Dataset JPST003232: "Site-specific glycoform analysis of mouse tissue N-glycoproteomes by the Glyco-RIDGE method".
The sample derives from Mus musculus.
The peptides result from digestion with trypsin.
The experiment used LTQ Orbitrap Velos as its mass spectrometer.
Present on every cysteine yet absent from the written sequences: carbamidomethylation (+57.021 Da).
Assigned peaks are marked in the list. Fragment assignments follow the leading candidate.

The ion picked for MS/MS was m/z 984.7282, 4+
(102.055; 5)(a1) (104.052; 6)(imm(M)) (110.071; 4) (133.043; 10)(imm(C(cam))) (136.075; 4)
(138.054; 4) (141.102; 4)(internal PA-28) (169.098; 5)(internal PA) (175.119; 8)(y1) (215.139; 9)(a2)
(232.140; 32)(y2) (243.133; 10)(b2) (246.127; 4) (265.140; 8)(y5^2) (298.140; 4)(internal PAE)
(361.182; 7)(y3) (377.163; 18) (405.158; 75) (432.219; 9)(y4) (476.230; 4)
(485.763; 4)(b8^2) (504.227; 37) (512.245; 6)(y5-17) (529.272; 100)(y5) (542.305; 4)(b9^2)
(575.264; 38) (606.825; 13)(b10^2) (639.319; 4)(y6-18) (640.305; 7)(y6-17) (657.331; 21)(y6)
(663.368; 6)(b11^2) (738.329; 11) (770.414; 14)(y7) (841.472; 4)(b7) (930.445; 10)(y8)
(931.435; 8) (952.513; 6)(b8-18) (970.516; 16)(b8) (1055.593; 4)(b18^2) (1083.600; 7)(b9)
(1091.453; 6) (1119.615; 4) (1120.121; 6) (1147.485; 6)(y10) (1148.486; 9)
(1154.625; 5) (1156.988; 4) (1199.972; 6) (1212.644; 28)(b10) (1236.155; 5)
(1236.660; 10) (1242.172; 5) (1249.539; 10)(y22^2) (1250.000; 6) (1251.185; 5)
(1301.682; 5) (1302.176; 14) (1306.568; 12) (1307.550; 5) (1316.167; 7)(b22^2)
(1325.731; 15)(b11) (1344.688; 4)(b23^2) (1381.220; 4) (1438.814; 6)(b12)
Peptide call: ELLSRLEELELLVSSLREQ[+0.9840]CTMGTGCCLQPAEGR
Chance of being right: 90%
Chemical formula: C162H275N47O58S4; Theoretical neutral mass: 3934.8897 Da; Precursor mass error: -1.5 ppm; Share of listed intensity explained: 57%; Bonds covered: 19 of 33; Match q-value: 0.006; Species: Mus musculus; Precursor neutral mass: 3934.884 Da; Stretches of unproven order: E1-L2, L3-E7, V13-E18, Q19-M22, G25-C26